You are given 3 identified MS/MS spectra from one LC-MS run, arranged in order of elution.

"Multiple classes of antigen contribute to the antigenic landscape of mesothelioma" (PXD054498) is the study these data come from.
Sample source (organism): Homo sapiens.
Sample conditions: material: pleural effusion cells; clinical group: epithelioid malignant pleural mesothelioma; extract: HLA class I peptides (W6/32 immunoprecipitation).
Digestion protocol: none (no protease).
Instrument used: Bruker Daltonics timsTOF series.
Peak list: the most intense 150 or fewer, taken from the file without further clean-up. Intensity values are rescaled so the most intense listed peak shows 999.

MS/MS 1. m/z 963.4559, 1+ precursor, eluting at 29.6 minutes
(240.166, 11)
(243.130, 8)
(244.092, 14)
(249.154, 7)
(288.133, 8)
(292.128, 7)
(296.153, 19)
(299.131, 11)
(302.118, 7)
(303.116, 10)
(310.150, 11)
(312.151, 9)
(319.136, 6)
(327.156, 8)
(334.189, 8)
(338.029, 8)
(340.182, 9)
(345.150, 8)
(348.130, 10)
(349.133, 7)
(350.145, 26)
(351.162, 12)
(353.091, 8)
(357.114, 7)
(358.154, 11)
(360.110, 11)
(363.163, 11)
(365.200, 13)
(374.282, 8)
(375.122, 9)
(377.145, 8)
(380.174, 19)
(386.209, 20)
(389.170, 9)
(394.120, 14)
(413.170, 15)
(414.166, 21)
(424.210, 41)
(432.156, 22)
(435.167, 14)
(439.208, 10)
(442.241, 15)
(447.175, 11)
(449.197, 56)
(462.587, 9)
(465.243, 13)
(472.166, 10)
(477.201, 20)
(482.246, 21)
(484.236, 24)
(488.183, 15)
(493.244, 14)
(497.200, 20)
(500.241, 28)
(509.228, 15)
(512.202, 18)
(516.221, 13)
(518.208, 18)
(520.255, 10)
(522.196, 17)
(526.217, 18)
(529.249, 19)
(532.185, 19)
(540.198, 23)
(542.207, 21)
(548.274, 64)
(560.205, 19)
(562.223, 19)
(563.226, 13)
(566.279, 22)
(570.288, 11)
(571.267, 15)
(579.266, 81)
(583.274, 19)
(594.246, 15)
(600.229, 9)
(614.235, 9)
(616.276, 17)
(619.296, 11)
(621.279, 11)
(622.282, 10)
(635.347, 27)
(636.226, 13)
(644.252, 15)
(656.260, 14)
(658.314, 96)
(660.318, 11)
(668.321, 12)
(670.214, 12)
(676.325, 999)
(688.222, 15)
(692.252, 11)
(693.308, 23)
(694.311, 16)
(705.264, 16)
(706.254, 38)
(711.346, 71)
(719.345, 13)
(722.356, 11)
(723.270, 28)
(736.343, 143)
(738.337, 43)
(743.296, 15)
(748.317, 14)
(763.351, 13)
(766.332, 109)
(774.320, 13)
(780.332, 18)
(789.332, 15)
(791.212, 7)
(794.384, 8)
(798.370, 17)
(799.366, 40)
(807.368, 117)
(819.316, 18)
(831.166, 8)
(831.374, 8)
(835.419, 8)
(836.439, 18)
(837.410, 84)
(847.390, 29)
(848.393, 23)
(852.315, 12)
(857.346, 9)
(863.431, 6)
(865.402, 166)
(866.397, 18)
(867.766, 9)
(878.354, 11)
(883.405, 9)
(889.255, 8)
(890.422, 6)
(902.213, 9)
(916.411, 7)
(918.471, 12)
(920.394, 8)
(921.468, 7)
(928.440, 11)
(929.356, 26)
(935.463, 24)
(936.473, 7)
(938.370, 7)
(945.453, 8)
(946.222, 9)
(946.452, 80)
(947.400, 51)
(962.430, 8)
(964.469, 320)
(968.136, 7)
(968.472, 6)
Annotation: 288.133 b3+, 296.153 PPT internal, 363.163 y3-H2O+, 424.210 PPTQ internal, 482.246 b5+, 579.266 y5+, 583.274 b6+, 658.314 y6-H2O+, 676.325 y6+, 693.308 b7-H2O+, 694.311 b7-H2O+ M+1, 711.346 b7+, 789.332 y7-H2O+, 798.370 b8+, 807.368 y7+, 945.453 prec-H2O+, 946.452 prec-NH3+
Putative peptide: GVMPPTQSF (confidence 0.99)
Formula: C43H66N10O13S; Precursor error: -4.7 ppm; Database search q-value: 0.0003; Measured neutral mass: 962.449 Da

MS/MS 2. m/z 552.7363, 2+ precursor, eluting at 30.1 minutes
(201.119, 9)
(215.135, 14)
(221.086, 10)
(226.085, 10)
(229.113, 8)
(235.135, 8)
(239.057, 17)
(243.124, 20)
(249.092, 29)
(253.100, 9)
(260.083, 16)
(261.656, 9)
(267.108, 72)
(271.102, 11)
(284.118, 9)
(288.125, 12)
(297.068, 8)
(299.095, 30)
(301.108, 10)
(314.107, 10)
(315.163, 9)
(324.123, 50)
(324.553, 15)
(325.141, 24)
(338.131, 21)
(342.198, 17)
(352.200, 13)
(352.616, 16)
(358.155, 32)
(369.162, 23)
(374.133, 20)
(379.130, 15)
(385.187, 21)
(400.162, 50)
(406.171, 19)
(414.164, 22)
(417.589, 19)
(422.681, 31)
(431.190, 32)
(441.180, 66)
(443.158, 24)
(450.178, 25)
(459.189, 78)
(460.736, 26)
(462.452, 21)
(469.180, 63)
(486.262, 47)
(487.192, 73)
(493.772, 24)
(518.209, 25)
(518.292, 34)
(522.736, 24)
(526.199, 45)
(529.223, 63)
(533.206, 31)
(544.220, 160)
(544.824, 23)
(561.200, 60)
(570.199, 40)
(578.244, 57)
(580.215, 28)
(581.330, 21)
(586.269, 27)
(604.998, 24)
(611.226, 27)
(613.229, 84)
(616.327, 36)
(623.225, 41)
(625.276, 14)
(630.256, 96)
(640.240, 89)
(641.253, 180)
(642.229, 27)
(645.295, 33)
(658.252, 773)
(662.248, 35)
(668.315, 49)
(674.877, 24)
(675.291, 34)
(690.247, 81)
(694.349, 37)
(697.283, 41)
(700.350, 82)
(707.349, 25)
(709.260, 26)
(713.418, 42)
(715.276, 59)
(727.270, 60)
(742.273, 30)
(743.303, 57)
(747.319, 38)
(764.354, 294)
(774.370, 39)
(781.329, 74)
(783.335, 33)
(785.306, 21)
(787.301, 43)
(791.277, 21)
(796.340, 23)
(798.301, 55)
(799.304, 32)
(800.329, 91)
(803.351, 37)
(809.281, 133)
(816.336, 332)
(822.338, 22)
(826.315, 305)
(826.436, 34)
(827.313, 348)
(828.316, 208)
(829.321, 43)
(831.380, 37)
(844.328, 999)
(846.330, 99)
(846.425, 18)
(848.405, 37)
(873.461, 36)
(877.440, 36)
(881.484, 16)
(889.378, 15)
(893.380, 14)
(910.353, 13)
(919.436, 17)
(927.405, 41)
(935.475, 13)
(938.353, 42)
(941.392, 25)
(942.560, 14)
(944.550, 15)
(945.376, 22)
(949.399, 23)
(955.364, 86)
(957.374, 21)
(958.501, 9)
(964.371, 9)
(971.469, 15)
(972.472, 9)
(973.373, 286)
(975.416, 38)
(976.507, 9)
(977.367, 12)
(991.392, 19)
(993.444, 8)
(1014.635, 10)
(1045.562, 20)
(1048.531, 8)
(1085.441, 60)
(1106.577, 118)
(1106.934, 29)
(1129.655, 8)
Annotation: 221.086 GY internal, 243.124 y2-H2O+, 249.092 b2-H2O+, 267.108 b2+, 324.123 b3+, 414.164 b7-NH3++, 422.681 b7++, 459.189 a4+, 469.180 b4-H2O+, 487.192 b4+, 526.199 b5-H2O+, 544.220 b5+, 630.256 a6+, 640.240 b6-H2O+, 641.253 b6-NH3+, 658.252 b6+, 781.329 y6+, 816.336 a7+, 826.315 b7-H2O+, 827.313 b7-NH3+, 828.316 b7-NH3+ M+1, 829.321 b7-NH3+ M+2, 844.328 b7+, 945.376 a8+, 955.364 b8-H2O+, 973.373 b8+, 975.416 y8+
Putative peptide: EHGYGNWEL (confidence 0.99)
Formula: C50H65N13O16; Precursor error: -8.3 ppm; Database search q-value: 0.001; Measured neutral mass: 1103.458 Da

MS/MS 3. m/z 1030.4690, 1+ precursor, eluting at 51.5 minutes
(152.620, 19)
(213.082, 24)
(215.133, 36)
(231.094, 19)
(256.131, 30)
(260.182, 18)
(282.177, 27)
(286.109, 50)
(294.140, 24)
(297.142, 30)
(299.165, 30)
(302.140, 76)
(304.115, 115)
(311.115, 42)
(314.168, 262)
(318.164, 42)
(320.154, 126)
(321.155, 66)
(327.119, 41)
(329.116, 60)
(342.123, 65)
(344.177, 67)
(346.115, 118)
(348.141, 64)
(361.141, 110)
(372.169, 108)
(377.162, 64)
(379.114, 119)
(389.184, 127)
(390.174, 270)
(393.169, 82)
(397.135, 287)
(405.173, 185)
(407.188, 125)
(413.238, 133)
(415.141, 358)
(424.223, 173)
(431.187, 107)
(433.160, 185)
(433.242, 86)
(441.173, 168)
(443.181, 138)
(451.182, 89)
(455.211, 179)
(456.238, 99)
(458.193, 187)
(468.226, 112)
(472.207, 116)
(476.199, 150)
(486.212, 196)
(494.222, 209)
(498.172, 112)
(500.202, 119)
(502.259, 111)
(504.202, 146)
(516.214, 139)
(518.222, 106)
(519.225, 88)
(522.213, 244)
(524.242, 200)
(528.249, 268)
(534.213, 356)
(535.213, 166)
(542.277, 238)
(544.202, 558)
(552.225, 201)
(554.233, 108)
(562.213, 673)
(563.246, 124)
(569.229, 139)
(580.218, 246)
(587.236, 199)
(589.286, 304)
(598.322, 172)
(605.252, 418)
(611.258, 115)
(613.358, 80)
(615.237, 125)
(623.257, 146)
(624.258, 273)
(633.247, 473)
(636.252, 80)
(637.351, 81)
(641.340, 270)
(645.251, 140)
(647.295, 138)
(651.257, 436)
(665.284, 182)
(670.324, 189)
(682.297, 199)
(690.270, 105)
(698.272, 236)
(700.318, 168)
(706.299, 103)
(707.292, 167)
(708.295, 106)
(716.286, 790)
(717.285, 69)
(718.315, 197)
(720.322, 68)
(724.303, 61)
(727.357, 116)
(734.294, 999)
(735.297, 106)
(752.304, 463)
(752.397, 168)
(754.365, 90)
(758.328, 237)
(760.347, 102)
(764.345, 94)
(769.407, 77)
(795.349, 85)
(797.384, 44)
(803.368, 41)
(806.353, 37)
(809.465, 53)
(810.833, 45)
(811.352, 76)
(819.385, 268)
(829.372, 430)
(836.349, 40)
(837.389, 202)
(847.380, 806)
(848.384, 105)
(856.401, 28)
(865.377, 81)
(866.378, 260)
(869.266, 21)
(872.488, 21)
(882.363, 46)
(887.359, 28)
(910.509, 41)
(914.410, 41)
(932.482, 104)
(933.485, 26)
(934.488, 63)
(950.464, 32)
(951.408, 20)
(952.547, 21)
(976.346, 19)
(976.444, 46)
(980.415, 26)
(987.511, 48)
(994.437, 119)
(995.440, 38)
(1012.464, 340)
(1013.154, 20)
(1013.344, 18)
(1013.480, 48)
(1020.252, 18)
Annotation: 231.094 a2+, 304.115 ESS internal, 320.154 FAT internal, 346.115 b3+, 393.169 SSFA internal, 407.188 SFAT internal, 415.141 b4-H2O+, 433.160 b4+, 433.242 y4-H2O+, 451.182 ESSF internal, 552.225 a5+, 562.213 b5-H2O+, 580.218 b5+, 598.322 y5+, 623.257 a6+, 633.247 b6-H2O+, 651.257 b6+, 724.303 a7+, 734.294 b7-H2O+, 735.297 b7-H2O+ M+1, 752.304 b7+, 754.365 y7-H2O+, 837.389 a8+, 847.380 b8-H2O+, 848.384 b8-H2O+ M+1, 865.377 b8+, 1012.464 prec-H2O+, 1013.480 prec-H2O+ M+1
Putative peptide: EESSFATLF (confidence 0.99)
Formula: C47H67N9O17; Precursor error: -3.7 ppm; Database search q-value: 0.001; Measured neutral mass: 1029.462 Da
Apparently also in the isolation window: DVVVDLQGW, charge 1, m/z 1030.52; its peaks: 314.168 b3+, 390.174 y3+, 413.238 b4+, 641.340 b6+, 769.407 b7+